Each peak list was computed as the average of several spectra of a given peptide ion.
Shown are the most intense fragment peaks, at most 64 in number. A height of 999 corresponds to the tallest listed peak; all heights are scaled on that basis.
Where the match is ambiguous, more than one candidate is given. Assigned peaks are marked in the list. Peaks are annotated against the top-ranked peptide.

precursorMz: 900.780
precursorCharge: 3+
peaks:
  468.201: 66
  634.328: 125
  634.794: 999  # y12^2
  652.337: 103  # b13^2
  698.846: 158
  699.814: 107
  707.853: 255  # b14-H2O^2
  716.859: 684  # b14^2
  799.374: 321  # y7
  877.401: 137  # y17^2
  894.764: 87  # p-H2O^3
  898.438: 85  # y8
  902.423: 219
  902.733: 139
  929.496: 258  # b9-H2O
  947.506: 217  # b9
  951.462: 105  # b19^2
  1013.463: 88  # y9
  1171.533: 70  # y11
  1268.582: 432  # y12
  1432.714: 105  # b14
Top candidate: EPEPVKPAVPASTEPGTDVPAEEEPK (90%)
Mods: none
Backbone bonds with an ion: 7 of 25
Order not fixed by the main ion series: E1-V9, P10-T13, G16-T17, P20-K26

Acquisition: The sample under study is from Zea mays. How were the ions fragmented? By CID.